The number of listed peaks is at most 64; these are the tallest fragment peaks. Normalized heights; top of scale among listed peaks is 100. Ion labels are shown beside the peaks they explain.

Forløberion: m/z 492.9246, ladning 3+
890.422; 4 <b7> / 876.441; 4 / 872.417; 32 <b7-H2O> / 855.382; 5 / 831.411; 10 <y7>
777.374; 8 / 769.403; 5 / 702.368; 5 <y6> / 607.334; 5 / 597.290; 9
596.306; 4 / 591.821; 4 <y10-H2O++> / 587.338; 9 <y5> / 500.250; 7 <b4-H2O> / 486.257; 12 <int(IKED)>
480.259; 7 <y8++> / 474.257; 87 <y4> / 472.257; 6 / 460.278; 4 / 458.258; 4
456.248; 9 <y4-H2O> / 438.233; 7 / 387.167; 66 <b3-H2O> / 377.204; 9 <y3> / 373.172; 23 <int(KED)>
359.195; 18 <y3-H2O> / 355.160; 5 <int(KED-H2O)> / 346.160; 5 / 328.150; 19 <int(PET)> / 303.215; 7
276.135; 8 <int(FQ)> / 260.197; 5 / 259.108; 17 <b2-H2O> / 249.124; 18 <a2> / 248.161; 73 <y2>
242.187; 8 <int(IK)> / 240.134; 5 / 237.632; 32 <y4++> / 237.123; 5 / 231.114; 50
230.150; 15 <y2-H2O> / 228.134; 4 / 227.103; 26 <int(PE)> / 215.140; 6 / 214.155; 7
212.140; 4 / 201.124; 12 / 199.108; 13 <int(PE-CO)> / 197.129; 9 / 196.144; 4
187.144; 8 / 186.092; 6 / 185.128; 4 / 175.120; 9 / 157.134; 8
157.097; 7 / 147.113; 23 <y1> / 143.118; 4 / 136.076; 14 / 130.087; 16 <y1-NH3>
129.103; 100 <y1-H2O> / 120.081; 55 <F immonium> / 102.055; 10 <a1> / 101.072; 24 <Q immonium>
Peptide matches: {"EFQIKEDIPETK": "99%"}
Formula: C66H105N15O23
Share of listed intensity explained: 76%
Bonds covered: 8 of 11
From protein: N-myc-interactor (NMI, Q13287)
Protein positions: 57-68
Taxon: Homo sapiens
Order not fixed by the main ion series: E1-I4

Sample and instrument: The sample originates from Homo sapiens. enzyme=trypsin. The spectra were recorded with HCD fragmentation.